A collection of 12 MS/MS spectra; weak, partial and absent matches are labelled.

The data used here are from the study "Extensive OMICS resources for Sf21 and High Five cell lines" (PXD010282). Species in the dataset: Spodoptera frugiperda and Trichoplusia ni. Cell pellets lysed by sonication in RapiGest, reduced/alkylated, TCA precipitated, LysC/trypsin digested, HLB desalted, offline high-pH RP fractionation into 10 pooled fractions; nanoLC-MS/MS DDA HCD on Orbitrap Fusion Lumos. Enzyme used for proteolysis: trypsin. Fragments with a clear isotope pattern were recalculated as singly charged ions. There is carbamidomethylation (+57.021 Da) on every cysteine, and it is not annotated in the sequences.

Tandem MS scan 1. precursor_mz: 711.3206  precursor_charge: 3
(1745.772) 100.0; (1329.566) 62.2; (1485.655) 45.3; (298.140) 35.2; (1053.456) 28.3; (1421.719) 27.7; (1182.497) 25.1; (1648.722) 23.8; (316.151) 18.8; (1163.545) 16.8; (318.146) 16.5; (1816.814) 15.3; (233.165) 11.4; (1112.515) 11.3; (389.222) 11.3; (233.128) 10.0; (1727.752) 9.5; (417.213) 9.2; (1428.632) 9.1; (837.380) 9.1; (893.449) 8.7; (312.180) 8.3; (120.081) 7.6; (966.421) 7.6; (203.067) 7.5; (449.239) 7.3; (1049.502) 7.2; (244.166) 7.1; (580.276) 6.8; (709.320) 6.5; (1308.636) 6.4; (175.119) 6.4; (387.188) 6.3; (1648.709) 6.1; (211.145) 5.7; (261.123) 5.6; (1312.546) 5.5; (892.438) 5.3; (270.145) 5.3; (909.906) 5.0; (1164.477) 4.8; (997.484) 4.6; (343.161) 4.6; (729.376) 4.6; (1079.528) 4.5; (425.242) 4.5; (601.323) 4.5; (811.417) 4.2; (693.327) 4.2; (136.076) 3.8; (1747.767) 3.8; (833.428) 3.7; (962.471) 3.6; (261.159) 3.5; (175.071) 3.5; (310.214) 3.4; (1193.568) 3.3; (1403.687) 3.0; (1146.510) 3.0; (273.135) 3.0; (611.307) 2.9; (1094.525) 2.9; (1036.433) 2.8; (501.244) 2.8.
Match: DSLAPYGVFESEQEMHHR - high, 99%
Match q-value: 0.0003
Measured neutral mass: 2130.940 Da
Annotation:
(1745.772) 100.0 (y14); (1329.566) 62.2 (y10); (1485.655) 45.3 (y12); (298.140) 35.2 (b3-H2O); (1053.456) 28.3 (y8); (1421.719) 27.7 (?); (1182.497) 25.1 (y9); (1648.722) 23.8 (y13); (316.151) 18.8 (b3); (1163.545) 16.8 (?); (318.146) 16.5 (internal PYG); (1816.814) 15.3 (y15); (233.165) 11.4 (?); (1112.515) 11.3 (?); (389.222) 11.3 (?); (233.128) 10.0 (internal PY-CO); (1727.752) 9.5 (y14-H2O); (417.213) 9.2 (internal PYGV); (1428.632) 9.1 (y11); (837.380) 9.1 (y6); (893.449) 8.7 (?); (312.180) 8.3 (y2); (120.081) 7.6 (Imm-F); (966.421) 7.6 (y7); (203.067) 7.5 (b2); (449.239) 7.3 (y3); (1049.502) 7.2 (?); (244.166) 7.1 (?); (580.276) 6.8 (y4); (709.320) 6.5 (y5); (1308.636) 6.4 (?); (175.119) 6.4 (y1); (387.188) 6.3 (b4); (1648.709) 6.1 (?); (211.145) 5.7 (?); (261.123) 5.6 (internal PY); (1312.546) 5.5 (y10-NH3); (892.438) 5.3 (?); (270.145) 5.3 (?); (909.906) 5.0 (?); (1164.477) 4.8 (y9-H2O); (997.484) 4.6 (?); (343.161) 4.6 (?); (729.376) 4.6 (?); (1079.528) 4.5 (?); (425.242) 4.5 (?); (601.323) 4.5 (?); (811.417) 4.2 (?); (693.327) 4.2 (internal PYGVFE); (136.076) 3.8 (Imm-Y); (1747.767) 3.8 (?); (833.428) 3.7 (?); (962.471) 3.6 (?); (261.159) 3.5 (?); (175.071) 3.5 (a2); (310.214) 3.4 (?); (1193.568) 3.3 (?); (1403.687) 3.0 (?); (1146.510) 3.0 (?); (273.135) 3.0 (?); (611.307) 2.9 (?); (1094.525) 2.9 (?); (1036.433) 2.8 (y8-NH3); (501.244) 2.8 (?).

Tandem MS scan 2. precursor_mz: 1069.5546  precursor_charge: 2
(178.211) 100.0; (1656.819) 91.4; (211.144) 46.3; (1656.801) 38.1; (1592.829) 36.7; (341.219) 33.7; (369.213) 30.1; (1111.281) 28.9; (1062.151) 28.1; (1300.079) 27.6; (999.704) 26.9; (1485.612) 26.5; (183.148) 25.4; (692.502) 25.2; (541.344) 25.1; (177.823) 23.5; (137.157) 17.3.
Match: SAPIIPPMVNPFDAM[+15.9949]PPSLK - very low, 35% / SAPIIPPM[+15.9949]VNPFDAMPPSLK - very low, 25% / another sequence or form - low, 40%
Same sequence; the site is what is uncertain.
Measured neutral mass: 2137.095 Da
Annotation (best match):
(178.211) 100.0 (?); (1656.819) 91.4 (y15); (211.144) 46.3 (?); (1656.801) 38.1 (?); (1592.829) 36.7 (?); (341.219) 33.7 (a4); (369.213) 30.1 (b4); (1111.281) 28.9 (?); (1062.151) 28.1 (?); (1300.079) 27.6 (?); (999.704) 26.9 (?); (1485.612) 26.5 (?); (183.148) 25.4 (?); (692.502) 25.2 (?); (541.344) 25.1 (y5); (177.823) 23.5 (?); (137.157) 17.3 (?).

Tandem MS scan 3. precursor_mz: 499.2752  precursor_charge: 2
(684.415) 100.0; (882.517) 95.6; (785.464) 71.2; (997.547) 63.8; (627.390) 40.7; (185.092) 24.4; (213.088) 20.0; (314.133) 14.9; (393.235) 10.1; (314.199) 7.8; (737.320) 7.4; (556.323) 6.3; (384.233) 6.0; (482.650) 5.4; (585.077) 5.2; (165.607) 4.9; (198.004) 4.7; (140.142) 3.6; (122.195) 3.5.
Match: DPTGPLNRK - high, 99%
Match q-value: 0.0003
Measured neutral mass: 996.536 Da
Annotation:
(684.415) 100.0 (y6); (882.517) 95.6 (y8); (785.464) 71.2 (y7); (997.547) 63.8 (precursor); (627.390) 40.7 (y5); (185.092) 24.4 (a2); (213.088) 20.0 (b2); (314.133) 14.9 (b3); (393.235) 10.1 (y7²⁺); (314.199) 7.8 (y5²⁺); (737.320) 7.4 (?); (556.323) 6.3 (?); (384.233) 6.0 (y7-H2O²⁺); (482.650) 5.4 (?); (585.077) 5.2 (?); (165.607) 4.9 (?); (198.004) 4.7 (?); (140.142) 3.6 (?); (122.195) 3.5 (?).

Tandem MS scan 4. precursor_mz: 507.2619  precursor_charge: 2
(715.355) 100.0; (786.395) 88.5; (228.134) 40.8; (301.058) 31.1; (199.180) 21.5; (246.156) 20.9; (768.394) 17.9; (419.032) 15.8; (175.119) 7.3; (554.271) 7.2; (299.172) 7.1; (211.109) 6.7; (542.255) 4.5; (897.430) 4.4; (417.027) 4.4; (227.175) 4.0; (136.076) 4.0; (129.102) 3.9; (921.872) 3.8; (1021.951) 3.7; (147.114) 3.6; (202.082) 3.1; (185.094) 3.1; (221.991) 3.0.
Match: VQAPAWDAR - fairly high, 95%
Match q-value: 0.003
Protein match: LOW QUALITY PROTEIN: testis-expressed protein 2-like (LOC113492028, A0A7E5V9Z7)
Measured neutral mass: 1012.509 Da
Annotation:
(715.355) 100.0 (y6); (786.395) 88.5 (y7); (228.134) 40.8 (b2); (301.058) 31.1 (?); (199.180) 21.5 (?); (246.156) 20.9 (y2); (768.394) 17.9 (?); (419.032) 15.8 (?); (175.119) 7.3 (y1); (554.271) 7.2 (?); (299.172) 7.1 (b3); (211.109) 6.7 (b2-NH3); (542.255) 4.5 (?); (897.430) 4.4 (y8-NH3); (417.027) 4.4 (?); (227.175) 4.0 (?); (136.076) 4.0 (?); (129.102) 3.9 (?); (921.872) 3.8 (?); (1021.951) 3.7 (?); (147.114) 3.6 (?); (202.082) 3.1 (?); (185.094) 3.1 (?); (221.991) 3.0 (?).

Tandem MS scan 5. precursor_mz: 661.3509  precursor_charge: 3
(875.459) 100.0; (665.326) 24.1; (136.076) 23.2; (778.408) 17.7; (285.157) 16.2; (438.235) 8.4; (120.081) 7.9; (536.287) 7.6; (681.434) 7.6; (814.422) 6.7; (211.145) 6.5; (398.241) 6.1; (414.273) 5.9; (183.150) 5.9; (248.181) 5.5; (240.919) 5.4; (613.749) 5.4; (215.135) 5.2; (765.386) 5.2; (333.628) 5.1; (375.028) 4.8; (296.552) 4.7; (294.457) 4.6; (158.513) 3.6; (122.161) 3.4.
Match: LGAVFNQTYLPLEYTPR - fairly high, 90%
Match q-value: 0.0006
Measured neutral mass: 1981.031 Da
Annotation:
(875.459) 100.0 (y7); (665.326) 24.1 (y5); (136.076) 23.2 (Imm-Y); (778.408) 17.7 (y6); (285.157) 16.2 (?); (438.235) 8.4 (y7²⁺); (120.081) 7.9 (Imm-F); (536.287) 7.6 (y4); (681.434) 7.6 (?); (814.422) 6.7 (?); (211.145) 6.5 (internal LP); (398.241) 6.1 (?); (414.273) 5.9 (?); (183.150) 5.9 (internal LP-CO); (248.181) 5.5 (?); (240.919) 5.4 (?); (613.749) 5.4 (?); (215.135) 5.2 (?); (765.386) 5.2 (?); (333.628) 5.1 (?); (375.028) 4.8 (?); (296.552) 4.7 (?); (294.457) 4.6 (?); (158.513) 3.6 (?); (122.161) 3.4 (?).

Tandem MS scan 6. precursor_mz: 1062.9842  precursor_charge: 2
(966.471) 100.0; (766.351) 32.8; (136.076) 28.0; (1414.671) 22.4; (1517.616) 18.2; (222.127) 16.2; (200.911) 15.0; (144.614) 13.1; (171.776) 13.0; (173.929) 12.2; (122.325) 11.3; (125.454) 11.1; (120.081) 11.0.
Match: VAYDDFSDFVSISSQSTEK - low, 60% / another sequence or form - low, 40%
Measured neutral mass: 2123.954 Da
Annotation:
(966.471) 100.0 (y9); (766.351) 32.8 (y7); (136.076) 28.0 (Imm-Y); (1414.671) 22.4 (y13); (1517.616) 18.2 (?); (222.127) 16.2 (?); (200.911) 15.0 (?); (144.614) 13.1 (?); (171.776) 13.0 (?); (173.929) 12.2 (?); (122.325) 11.3 (?); (125.454) 11.1 (?); (120.081) 11.0 (Imm-F).

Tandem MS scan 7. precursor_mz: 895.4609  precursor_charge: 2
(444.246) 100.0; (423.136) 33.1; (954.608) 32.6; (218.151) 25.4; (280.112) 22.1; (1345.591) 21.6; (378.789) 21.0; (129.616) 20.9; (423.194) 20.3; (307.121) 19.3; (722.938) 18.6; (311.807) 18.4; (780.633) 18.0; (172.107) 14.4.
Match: CFDAQDVPLLQATIAK - low, 60% / another sequence or form - low, 40%
Measured neutral mass: 1788.907 Da
Annotation:
(444.246) 100.0 (?); (423.136) 33.1 (b3); (954.608) 32.6 (y9); (218.151) 25.4 (y2); (280.112) 22.1 (a2); (1345.591) 21.6 (?); (378.789) 21.0 (?); (129.616) 20.9 (?); (423.194) 20.3 (?); (307.121) 19.3 (?); (722.938) 18.6 (?); (311.807) 18.4 (?); (780.633) 18.0 (?); (172.107) 14.4 (?).

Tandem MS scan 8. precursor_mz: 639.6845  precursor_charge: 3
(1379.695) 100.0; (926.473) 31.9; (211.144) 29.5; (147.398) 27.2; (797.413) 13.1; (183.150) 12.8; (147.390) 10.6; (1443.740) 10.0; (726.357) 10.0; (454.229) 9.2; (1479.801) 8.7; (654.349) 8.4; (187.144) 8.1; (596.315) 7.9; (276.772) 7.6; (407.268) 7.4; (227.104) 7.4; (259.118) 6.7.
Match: LPLTLPENITVHDALDR - fairly high, 90%
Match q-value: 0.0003
Measured neutral mass: 1916.032 Da
Annotation:
(1379.695) 100.0 (y12); (926.473) 31.9 (y8); (211.144) 29.5 (b2); (147.398) 27.2 (?); (797.413) 13.1 (y14²⁺); (183.150) 12.8 (a2); (147.390) 10.6 (?); (1443.740) 10.0 (?); (726.357) 10.0 (y6); (454.229) 9.2 (internal LPEN); (1479.801) 8.7 (?); (654.349) 8.4 (internal PENITV); (187.144) 8.1 (?); (596.315) 7.9 (?); (276.772) 7.6 (?); (407.268) 7.4 (b4-H2O); (227.104) 7.4 (internal PE); (259.118) 6.7 (?).

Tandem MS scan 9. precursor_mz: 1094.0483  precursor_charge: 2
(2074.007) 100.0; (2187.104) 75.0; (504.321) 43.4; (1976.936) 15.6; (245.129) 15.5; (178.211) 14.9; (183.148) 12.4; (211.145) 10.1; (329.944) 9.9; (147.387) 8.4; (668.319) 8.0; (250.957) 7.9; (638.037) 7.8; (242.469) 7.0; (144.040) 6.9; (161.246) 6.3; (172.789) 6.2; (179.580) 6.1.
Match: LPPSEEKEDDLLDMAPFLK - low, 60% / another sequence or form - low, 40%
Measured neutral mass: 2186.082 Da
Annotation:
(2074.007) 100.0 (y18); (2187.104) 75.0 (?); (504.321) 43.4 (y4); (1976.936) 15.6 (y17); (245.129) 15.5 (internal PF); (178.211) 14.9 (?); (183.148) 12.4 (a2); (211.145) 10.1 (b2); (329.944) 9.9 (?); (147.387) 8.4 (?); (668.319) 8.0 (?); (250.957) 7.9 (?); (638.037) 7.8 (?); (242.469) 7.0 (?); (144.040) 6.9 (?); (161.246) 6.3 (?); (172.789) 6.2 (?); (179.580) 6.1 (?).

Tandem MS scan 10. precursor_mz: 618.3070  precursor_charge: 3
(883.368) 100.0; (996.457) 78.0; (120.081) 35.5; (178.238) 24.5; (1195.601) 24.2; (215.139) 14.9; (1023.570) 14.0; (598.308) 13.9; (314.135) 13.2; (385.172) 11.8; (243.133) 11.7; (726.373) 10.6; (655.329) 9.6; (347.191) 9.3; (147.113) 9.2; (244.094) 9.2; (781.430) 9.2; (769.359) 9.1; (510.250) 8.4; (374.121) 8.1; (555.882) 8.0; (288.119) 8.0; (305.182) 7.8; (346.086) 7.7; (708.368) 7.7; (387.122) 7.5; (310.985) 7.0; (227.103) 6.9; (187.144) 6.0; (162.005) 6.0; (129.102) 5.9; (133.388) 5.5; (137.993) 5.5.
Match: LETEISAILDEEYAEK - fairly high, 90%
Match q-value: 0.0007
Measured neutral mass: 1851.899 Da
Annotation:
(883.368) 100.0 (y7); (996.457) 78.0 (y8); (120.081) 35.5 (?); (178.238) 24.5 (?); (1195.601) 24.2 (?); (215.139) 14.9 (a2); (1023.570) 14.0 (?); (598.308) 13.9 (?); (314.135) 13.2 (?); (385.172) 11.8 (?); (243.133) 11.7 (b2); (726.373) 10.6 (b7-H2O); (655.329) 9.6 (b6-H2O); (347.191) 9.3 (y3); (147.113) 9.2 (y1); (244.094) 9.2 (?); (781.430) 9.2 (?); (769.359) 9.1 (?); (510.250) 8.4 (y4); (374.121) 8.1 (internal DEE); (555.882) 8.0 (?); (288.119) 8.0 (?); (305.182) 7.8 (?); (346.086) 7.7 (?); (708.368) 7.7 (?); (387.122) 7.5 (?); (310.985) 7.0 (?); (227.103) 6.9 (?); (187.144) 6.0 (?); (162.005) 6.0 (?); (129.102) 5.9 (y1-H2O); (133.388) 5.5 (?); (137.993) 5.5 (?).

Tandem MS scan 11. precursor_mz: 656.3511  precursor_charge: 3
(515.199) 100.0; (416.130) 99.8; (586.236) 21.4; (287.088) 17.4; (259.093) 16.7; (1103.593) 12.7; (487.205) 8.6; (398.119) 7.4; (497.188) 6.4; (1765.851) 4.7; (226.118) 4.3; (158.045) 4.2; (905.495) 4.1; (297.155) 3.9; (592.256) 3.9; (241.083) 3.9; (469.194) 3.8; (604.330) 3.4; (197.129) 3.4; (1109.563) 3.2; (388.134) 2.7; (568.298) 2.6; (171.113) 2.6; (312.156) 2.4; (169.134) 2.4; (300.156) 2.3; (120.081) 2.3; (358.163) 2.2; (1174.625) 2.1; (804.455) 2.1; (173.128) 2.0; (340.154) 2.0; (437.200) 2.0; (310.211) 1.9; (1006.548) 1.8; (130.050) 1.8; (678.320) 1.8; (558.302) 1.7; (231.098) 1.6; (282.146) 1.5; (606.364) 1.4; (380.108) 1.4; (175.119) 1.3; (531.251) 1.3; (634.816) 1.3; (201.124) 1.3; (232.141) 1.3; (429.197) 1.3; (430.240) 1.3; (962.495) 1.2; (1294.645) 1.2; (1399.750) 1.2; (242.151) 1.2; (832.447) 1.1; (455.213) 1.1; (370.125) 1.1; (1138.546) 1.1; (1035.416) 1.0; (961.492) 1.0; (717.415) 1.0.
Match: EEPVIPQAPTTSLSDLAAK - fairly high, 90%
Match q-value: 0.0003
Measured neutral mass: 1966.031 Da
Annotation:
(515.199) 100.0 (?); (416.130) 99.8 (?); (586.236) 21.4 (?); (287.088) 17.4 (?); (259.093) 16.7 (b2); (1103.593) 12.7 (y11); (487.205) 8.6 (?); (398.119) 7.4 (?); (497.188) 6.4 (?); (1765.851) 4.7 (?); (226.118) 4.3 (?); (158.045) 4.2 (?); (905.495) 4.1 (y9); (297.155) 3.9 (?); (592.256) 3.9 (?); (241.083) 3.9 (b2-H2O); (469.194) 3.8 (?); (604.330) 3.4 (y6); (197.129) 3.4 (?); (1109.563) 3.2 (?); (388.134) 2.7 (?); (568.298) 2.6 (b5); (171.113) 2.6 (?); (312.156) 2.4 (?); (169.134) 2.4 (?); (300.156) 2.3 (?); (120.081) 2.3 (?); (358.163) 2.2 (?); (1174.625) 2.1 (y12); (804.455) 2.1 (y8); (173.128) 2.0 (?); (340.154) 2.0 (?); (437.200) 2.0 (b4-H2O); (310.211) 1.9 (?); (1006.548) 1.8 (y10); (130.050) 1.8 (?); (678.320) 1.8 (?); (558.302) 1.7 (?); (231.098) 1.6 (a2); (282.146) 1.5 (?); (606.364) 1.4 (?); (380.108) 1.4 (?); (175.119) 1.3 (?); (531.251) 1.3 (?); (634.816) 1.3 (?); (201.124) 1.3 (y2-NH3); (232.141) 1.3 (?); (429.197) 1.3 (?); (430.240) 1.3 (?); (962.495) 1.2 (b9 iso1); (1294.645) 1.2 (?); (1399.750) 1.2 (y14); (242.151) 1.2 (?); (832.447) 1.1 (?); (455.213) 1.1 (b4); (370.125) 1.1 (?); (1138.546) 1.1 (?); (1035.416) 1.0 (?); (961.492) 1.0 (b9); (717.415) 1.0 (y7).

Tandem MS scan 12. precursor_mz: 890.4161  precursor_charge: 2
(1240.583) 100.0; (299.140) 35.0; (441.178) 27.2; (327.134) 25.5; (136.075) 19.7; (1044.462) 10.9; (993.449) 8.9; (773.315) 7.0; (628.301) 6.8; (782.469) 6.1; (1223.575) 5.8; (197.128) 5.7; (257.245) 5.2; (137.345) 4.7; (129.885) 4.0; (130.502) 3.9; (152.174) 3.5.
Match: YYNVPVGTICYSTDK - fairly high, 90%
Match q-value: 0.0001
Protein match: Eukaryotic translation elongation factor 1 epsilon-1 (LOC113495134, A0A7E5VMJ9)
Measured neutral mass: 1778.818 Da
Annotation:
(1240.583) 100.0 (y11); (299.140) 35.0 (a2); (441.178) 27.2 (b3); (327.134) 25.5 (b2); (136.075) 19.7 (Imm-Y); (1044.462) 10.9 (y9); (993.449) 8.9 (?); (773.315) 7.0 (y6); (628.301) 6.8 (?); (782.469) 6.1 (?); (1223.575) 5.8 (?); (197.128) 5.7 (internal VP); (257.245) 5.2 (?); (137.345) 4.7 (?); (129.885) 4.0 (?); (130.502) 3.9 (?); (152.174) 3.5 (?).